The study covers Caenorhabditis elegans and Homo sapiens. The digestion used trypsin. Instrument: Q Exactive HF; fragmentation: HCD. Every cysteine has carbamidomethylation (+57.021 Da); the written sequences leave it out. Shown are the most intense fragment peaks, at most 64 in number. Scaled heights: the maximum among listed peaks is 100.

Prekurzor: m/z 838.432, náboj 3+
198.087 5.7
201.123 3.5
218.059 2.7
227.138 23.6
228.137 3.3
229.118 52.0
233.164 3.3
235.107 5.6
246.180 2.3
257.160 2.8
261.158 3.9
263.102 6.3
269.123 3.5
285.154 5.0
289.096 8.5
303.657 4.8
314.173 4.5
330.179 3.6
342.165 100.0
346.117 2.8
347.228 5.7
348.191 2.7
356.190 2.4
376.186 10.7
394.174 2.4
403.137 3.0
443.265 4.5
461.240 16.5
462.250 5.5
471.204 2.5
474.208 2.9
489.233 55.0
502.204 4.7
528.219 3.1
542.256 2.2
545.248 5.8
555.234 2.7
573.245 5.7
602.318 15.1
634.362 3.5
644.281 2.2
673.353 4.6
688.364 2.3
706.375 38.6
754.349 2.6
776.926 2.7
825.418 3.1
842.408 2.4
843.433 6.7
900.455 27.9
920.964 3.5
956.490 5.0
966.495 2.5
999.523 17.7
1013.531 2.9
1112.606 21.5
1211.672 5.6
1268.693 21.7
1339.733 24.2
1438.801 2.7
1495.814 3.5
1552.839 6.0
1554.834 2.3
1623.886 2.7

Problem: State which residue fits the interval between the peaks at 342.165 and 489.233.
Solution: Gap 147.068: phenylalanine (F), residue mass 147.068.

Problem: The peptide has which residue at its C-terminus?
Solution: Lysine, symbol K.

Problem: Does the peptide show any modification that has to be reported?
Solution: Yes, the peptide is modified: acetylation on the N-terminus.

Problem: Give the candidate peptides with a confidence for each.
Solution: [Acetyl]-ALDFLAGCAGGVAGVLVGHPFDTVK
How sure: 0.99

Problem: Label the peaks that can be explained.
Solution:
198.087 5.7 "unassigned"
201.123 3.5 "int TV"
218.059 2.7 "int GC"
227.138 23.6 "b2"
228.137 3.3 "unassigned"
229.118 52.0 "int LD"
233.164 3.3 "int FL-CO"
235.107 5.6 "int DF-CO"
246.180 2.3 "y2"
257.160 2.8 "unassigned"
261.158 3.9 "int FL"
263.102 6.3 "int DF"
269.123 3.5 "unassigned"
285.154 5.0 "int AGGV"
289.096 8.5 "int AGC"
303.657 4.8 "unassigned"
314.173 4.5 "a3"
330.179 3.6 "unassigned"
342.165 100.0 "b3"
346.117 2.8 "int GCAG"
347.228 5.7 "y3"
348.191 2.7 "unassigned"
356.190 2.4 "unassigned"
376.186 10.7 "int LDF"
394.174 2.4 "unassigned"
403.137 3.0 "unassigned"
443.265 4.5 "unassigned"
461.240 16.5 "a4"
462.250 5.5 "y4"
471.204 2.5 "unassigned"
474.208 2.9 "unassigned"
489.233 55.0 "b4"
502.204 4.7 "unassigned"
528.219 3.1 "unassigned"
542.256 2.2 "unassigned"
545.248 5.8 "unassigned"
555.234 2.7 "unassigned"
573.245 5.7 "unassigned"
602.318 15.1 "b5"
634.362 3.5 "unassigned"
644.281 2.2 "unassigned"
673.353 4.6 "b6"
688.364 2.3 "y6-H2O"
706.375 38.6 "y6"
754.349 2.6 "unassigned"
776.926 2.7 "y16 2+"
825.418 3.1 "y7-H2O"
842.408 2.4 "unassigned"
843.433 6.7 "y7"
900.455 27.9 "y8"
920.964 3.5 "y19 2+"
956.490 5.0 "y20 2+"
966.495 2.5 "unassigned"
999.523 17.7 "y9"
1013.531 2.9 "unassigned"
1112.606 21.5 "y10"
1211.672 5.6 "y11"
1268.693 21.7 "y12"
1339.733 24.2 "y13"
1438.801 2.7 "y14"
1495.814 3.5 "y15"
1552.839 6.0 "y16"
1554.834 2.3 "unassigned"
1623.886 2.7 "y17"

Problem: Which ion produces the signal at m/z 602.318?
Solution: The ion observed at m/z 602.318 is b5. It represents the first 5 residues (ALDFL), charge 1+.

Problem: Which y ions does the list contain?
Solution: y2, y3, y4, y6, y7, y8, y9, y10, y11, y12, y13, y14, y15, y16, y17, y19 and y20.

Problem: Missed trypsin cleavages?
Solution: The peptide contains none.

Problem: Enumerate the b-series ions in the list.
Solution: b2, b3, b4, b5 and b6.